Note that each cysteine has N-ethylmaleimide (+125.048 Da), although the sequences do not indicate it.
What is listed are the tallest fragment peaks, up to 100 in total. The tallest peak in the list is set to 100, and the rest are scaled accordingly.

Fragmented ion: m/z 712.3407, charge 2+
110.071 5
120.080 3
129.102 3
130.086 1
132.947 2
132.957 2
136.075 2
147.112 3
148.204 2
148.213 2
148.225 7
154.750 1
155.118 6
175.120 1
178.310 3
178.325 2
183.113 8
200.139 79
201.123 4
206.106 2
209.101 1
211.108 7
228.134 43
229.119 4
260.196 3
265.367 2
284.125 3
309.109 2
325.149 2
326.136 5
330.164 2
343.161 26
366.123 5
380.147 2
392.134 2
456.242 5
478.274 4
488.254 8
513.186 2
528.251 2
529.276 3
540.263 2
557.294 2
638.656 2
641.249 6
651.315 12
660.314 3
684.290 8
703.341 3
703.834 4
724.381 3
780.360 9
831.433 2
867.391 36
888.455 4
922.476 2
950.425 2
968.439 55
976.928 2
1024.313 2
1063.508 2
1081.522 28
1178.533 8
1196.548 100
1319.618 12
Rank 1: NLDLTSEYCLK - 0.99
Modified residues: only the fixed ones
Formula: C62H98N14O22S
Bond coverage: 9 of 10
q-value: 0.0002
Measured neutral mass: 1422.667 Da
Specificity: one end was not made by the enzyme
Residues whose order the peaks leave open: N1-L2
Peak identities:
- 147.112: y1
- 260.196: y2
- 488.254: y3
- 651.315: y4
- 780.360: y5
- 867.391: y6
- 968.439: y7
- 1081.522: y8
- 1196.548: y9
- 228.134: b2
- 343.161: b3
- 456.242: b4
- 557.294: b5
- 129.102: y1-H2O
- 130.086: y1-NH3
- 950.425: y7-H2O
- 1063.508: y8-H2O
- 1178.533: y9-H2O
- 211.108: b2-NH3
- 325.149: b3-H2O
- 326.136: b3-NH3
- 540.263: b5-NH3
- 200.139: a2
- 703.341: precursor-H2O++
- 703.834: precursor-NH3++
- 201.123: LD-CO internal
- 229.119: LD internal
- 330.164: DLT internal
- 380.147: SEY internal
- 136.075: imm. Y

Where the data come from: The study covers Yarrowia lipolytica and Rhodotorula toruloides. Recorded for this sample: strain: IFO0880; material: cells; method: label-free data-dependent acquisition, Orbitrap Fusion Lumos. Protease used: trypsin. Method used for fragmentation: HCD.